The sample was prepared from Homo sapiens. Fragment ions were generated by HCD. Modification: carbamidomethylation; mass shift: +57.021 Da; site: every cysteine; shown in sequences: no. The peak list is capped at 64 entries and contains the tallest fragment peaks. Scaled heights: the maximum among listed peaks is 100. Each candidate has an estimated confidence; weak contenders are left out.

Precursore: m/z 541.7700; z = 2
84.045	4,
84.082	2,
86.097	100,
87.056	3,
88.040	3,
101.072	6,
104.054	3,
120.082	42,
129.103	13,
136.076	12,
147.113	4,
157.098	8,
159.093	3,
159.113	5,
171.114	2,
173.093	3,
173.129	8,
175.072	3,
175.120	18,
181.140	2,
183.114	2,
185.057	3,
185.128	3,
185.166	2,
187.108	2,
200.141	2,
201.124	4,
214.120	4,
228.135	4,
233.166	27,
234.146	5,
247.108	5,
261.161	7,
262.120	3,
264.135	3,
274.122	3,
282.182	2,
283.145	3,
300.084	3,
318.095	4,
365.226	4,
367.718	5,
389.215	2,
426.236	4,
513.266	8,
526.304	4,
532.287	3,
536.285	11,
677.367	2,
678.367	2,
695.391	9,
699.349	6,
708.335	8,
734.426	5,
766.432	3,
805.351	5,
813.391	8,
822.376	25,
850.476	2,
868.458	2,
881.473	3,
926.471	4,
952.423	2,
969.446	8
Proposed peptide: IFNGDFVDR (prob. 99%)
PTMs: none
Calculated mass: 1081.5193 Da
Matched intensity: 56%
Bond coverage: 6 of 8
Organism: Homo sapiens
Order taken from the database: G4-D5, V7-D8
Peaks accounted for:
m/z 175.120: y1
m/z 389.215: y3
m/z 536.285: y4
m/z 708.335: y6
m/z 822.376: y7
m/z 969.446: y8
m/z 261.161: b2
m/z 805.351: y7-NH3
m/z 952.423: y8-NH3
m/z 233.166: a2
m/z 262.120: FN internal
m/z 86.097: immonium L/I
m/z 87.056: immonium N
m/z 88.040: immonium D
m/z 120.082: immonium F